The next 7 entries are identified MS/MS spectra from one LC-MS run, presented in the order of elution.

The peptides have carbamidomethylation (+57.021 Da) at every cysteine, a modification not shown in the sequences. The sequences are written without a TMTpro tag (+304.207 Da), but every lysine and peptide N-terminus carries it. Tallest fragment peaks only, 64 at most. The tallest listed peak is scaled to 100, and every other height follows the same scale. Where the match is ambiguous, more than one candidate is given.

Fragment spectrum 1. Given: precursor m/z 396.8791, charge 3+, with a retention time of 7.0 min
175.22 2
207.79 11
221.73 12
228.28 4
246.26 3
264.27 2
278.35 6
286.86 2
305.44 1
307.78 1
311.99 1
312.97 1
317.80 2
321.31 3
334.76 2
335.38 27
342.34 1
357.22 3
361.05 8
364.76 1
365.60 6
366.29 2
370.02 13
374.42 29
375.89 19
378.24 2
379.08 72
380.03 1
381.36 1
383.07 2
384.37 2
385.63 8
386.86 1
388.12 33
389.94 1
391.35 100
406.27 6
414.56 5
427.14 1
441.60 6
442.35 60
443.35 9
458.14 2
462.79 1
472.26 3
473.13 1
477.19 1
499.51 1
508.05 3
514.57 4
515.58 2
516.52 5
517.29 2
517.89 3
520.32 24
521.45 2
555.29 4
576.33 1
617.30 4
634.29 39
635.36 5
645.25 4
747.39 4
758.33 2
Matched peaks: y1+ = 175.22 | y2+ = 246.26 | y3+ = 406.27 | y4+ = 520.32 | y5+ = 634.29 | y6+ = 747.39 | y6++ = 374.42 | b1+ = 442.35 | b1++ = 221.73 | b2++ = 278.35 | b3++ = 335.38 | b5++ = 472.26 | b6++ = 508.05 | y2-H2O+ = 228.28 | y5-NH3+ = 617.30 | b1+ M+1 = 443.35 | y4+ M+1 = 521.45 | y5+ M+1 = 635.36
Best match: HINNCAR
Posterior probability: 99%
Mods: only the fixed ones; Molecular formula: C42[13C]7H82N16[15N]2O14S; Intensity explained: 41%; Neutral mass: 1187.615 Da

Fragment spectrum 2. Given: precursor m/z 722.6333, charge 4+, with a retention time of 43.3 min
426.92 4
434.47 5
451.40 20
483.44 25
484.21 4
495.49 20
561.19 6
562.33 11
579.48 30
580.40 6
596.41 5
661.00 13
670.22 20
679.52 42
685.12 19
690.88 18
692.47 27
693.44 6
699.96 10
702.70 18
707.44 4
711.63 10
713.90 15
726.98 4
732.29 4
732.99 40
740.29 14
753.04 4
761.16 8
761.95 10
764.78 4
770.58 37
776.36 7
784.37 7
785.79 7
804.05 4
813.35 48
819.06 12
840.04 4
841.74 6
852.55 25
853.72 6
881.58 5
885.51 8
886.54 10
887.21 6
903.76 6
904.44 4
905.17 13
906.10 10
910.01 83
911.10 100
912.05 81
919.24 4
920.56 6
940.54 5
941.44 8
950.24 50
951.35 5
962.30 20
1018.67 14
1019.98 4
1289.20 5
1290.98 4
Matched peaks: y1+ = 451.40 | y2+ = 579.48 | y3+ = 692.47 | y4+ = 852.55 | y4++ = 426.92 | y5++ = 495.49 | y10++ = 784.37 | y13++ = 962.30 | y15+++ = 819.06 | b3++ = 483.44 | b5++ = 596.41 | b6++ = 661.00 | b7++ = 711.63 | b8++ = 761.95 | b10++ = 885.51 | b11++ = 950.24 | b12++ = 1018.67 | b12+++ = 679.52 | b13+++ = 732.99 | b14+++ = 770.58 | b15+++ = 813.35 | y2-NH3+ = 562.33 | y2+ M+1 = 580.40 | y3+ M+1 = 693.44 | y4+ M+1 = 853.72
Best match: EVKPEETTCSEHCLQK
Posterior probability: 99%
Mods: only the fixed ones; Molecular formula: C104[13C]21H206N26[15N]6O40S2; Intensity explained: 48%; Neutral mass: 2886.504 Da

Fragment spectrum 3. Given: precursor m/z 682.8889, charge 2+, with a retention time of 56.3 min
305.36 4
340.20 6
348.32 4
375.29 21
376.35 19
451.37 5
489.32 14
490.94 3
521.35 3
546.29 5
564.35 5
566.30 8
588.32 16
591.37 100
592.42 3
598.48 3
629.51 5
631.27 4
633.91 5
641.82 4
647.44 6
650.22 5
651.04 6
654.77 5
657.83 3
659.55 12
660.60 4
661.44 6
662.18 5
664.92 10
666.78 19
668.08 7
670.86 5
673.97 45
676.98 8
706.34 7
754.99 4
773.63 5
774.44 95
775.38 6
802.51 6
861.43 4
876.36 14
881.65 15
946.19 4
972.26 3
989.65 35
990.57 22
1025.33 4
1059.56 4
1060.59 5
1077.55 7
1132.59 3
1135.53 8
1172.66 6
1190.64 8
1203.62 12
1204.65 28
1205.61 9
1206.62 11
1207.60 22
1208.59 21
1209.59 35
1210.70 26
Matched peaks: y3+ = 375.29 | y5+ = 591.37 | y6+ = 706.34 | y8+ = 876.36 | y9+ = 989.65 | b2+ = 489.32 | b3+ = 546.29 | b4+ = 659.55 | b5+ = 774.44 | b6+ = 861.43 | b8+ = 1077.55 | b9+ = 1190.64 | y7-NH3+ = 802.51 | b8-H2O+ = 1059.56 | b9-H2O+ = 1172.66 | a1+ = 348.32 | precursor-H2O++ = 673.97 | y5+ M+1 = 592.42 | b4+ M+1 = 660.60 | b5+ M+1 = 775.38
Best match: ALGLDSESIR
Posterior probability: 99%
Mods: only the fixed ones; Molecular formula: C52[13C]7H102N14[15N]2O20; Intensity explained: 49%; Neutral mass: 1363.763 Da

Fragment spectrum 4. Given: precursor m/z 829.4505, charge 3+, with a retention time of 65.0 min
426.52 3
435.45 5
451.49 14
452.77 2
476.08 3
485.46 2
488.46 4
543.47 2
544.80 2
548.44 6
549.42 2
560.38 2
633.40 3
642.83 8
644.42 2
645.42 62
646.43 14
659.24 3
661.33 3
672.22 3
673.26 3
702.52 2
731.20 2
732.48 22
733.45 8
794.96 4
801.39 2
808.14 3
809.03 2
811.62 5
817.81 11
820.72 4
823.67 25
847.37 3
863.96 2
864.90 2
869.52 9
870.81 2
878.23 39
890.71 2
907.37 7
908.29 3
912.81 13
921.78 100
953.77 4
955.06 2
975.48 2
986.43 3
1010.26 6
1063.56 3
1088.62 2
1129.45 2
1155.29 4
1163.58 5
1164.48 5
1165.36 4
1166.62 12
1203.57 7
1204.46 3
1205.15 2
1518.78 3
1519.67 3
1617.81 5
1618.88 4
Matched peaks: y1+ = 451.49 | y2+ = 548.44 | y3+ = 645.42 | y4+ = 732.48 | y5+ = 869.52 | y5++ = 435.45 | y13++ = 820.72 | b3+ = 560.38 | b4+ = 661.33 | b6+ = 847.37 | b8+ = 975.48 | b9+ = 1088.62 | b9++ = 544.80 | b10+ = 1203.57 | b13+ = 1518.78 | b14+ = 1617.81 | b15++ = 878.23 | b16++ = 921.78 | precursor-H2O+++ = 823.67 | y2+ M+1 = 549.42 | y3+ M+1 = 646.43 | y4+ M+1 = 733.45 | b10+ M+1 = 1204.46 | b13+ M+1 = 1519.67 | b14+ M+1 = 1618.88
Best match: GPTTGEGALDLSDVHSPPK
Posterior probability: 99%
Mods: only the fixed ones; Molecular formula: C96[13C]14H178N24[15N]4O36; Intensity explained: 70%; Neutral mass: 2485.330 Da

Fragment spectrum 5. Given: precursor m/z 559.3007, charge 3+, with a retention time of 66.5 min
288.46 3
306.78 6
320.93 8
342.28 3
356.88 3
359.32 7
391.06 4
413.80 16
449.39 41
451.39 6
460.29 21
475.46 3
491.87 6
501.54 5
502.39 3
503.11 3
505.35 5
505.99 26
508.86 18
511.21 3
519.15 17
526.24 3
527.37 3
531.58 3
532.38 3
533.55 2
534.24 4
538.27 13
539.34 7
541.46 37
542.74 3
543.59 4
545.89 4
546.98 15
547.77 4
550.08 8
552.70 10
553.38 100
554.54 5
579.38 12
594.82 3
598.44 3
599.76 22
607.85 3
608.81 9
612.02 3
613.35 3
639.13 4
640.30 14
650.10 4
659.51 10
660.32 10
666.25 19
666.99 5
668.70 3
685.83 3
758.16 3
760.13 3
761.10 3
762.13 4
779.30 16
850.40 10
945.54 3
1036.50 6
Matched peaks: y3+ = 391.06 | y5+ = 519.15 | y6+ = 666.25 | y7+ = 779.30 | y8+ = 850.40 | y9+ = 1036.50 | b3+ = 640.30 | b4++ = 413.80 | b5++ = 449.39 | b6++ = 505.99 | b7++ = 579.38 | b8++ = 607.85 | precursor-H2O+++ = 553.38
Best match: TPHWALFGASER
Posterior probability: 99%
Mods: only the fixed ones; Molecular formula: C71[13C]7H115N19[15N]2O20; Intensity explained: 47%; Neutral mass: 1674.880 Da

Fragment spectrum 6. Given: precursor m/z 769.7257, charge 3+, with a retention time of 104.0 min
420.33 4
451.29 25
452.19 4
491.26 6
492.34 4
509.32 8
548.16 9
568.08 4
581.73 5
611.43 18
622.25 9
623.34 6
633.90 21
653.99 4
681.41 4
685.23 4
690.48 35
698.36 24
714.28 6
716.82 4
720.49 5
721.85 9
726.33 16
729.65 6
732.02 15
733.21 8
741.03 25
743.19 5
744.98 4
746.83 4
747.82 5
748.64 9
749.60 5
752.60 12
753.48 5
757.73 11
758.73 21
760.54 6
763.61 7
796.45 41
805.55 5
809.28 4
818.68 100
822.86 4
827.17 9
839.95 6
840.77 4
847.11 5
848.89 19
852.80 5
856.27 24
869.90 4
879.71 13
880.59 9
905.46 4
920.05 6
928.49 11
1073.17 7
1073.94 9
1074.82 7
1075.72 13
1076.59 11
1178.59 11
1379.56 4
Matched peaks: y1+ = 451.29 | y2+ = 611.43 | y3+ = 698.36 | y5+ = 928.49 | b1+ = 420.33 | b5+ = 748.64 | b6+ = 879.71 | b9++ = 633.90 | b10++ = 690.48 | b11++ = 741.03 | b12++ = 805.55 | b13++ = 848.89 | b11-H2O++ = 732.02 | b12-H2O++ = 796.45 | a2+ = 491.26 | y1+ M+1 = 452.19 | b5+ M+1 = 749.60 | b6+ M+1 = 880.59
Best match: DVASAMQQMLTESCK
Posterior probability: 90%
Mods: only the fixed ones; Molecular formula: C83[13C]14H165N21[15N]4O32S3; Intensity explained: 41%; Neutral mass: 2306.155 Da

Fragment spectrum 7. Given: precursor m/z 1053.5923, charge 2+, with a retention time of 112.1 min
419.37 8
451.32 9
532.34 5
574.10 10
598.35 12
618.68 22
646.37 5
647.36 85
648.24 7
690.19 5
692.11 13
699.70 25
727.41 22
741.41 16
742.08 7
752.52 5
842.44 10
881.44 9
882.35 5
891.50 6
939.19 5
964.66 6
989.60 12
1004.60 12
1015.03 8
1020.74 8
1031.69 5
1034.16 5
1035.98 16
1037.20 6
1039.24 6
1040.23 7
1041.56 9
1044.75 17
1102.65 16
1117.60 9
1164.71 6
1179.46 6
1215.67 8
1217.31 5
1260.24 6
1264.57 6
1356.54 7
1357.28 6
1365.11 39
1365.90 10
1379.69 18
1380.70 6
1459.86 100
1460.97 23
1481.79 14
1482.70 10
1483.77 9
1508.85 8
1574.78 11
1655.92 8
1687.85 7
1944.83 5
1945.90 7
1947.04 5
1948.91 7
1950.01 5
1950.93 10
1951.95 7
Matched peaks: y1+ = 451.32 | y2+ = 598.35 | y4+ = 842.44 | y5+ = 989.60 | y6+ = 1102.65 | y7+ = 1215.67 | y9+ = 1459.86 | y10+ = 1574.78 | y11+ = 1687.85 | b1+ = 419.37 | b2+ = 532.34 | b3+ = 647.36 | b5+ = 891.50 | b6+ = 1004.60 | b7+ = 1117.60 | b8+ = 1264.57 | b9+ = 1379.69 | b10+ = 1508.85 | b11+ = 1655.92 | y3+ or b4-NH3+ = 727.41 | precursor-H2O++ = 1044.75 | b3+ M+1 = 648.24 | b9+ M+1 = 1380.70 | y9+ M+1 = 1460.97
Best match: NLDPFLLFDEFK
Posterior probability: 99%
Mods: only the fixed ones; Molecular formula: C89[13C]14H154N16[15N]4O26; Intensity explained: 53%; Neutral mass: 2105.170 Da

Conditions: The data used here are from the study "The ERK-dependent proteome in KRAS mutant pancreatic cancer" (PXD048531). The analysed material came from Homo sapiens. Recorded for this sample: material: cultured cells; health: pancreatic ductal adenocarcinoma (KRAS mutant); extract: total peptides (global proteome); multiplexed conditions: SCH772984 1 uM vs vehicle (DMSO), 1 h and 24 h; fraction: 16. The proteins were cleaved with trypsin. Fragmentation by CID; spectra measured on Orbitrap Fusion Lumos. Expect fragment mass errors of up to 0.5 m/z.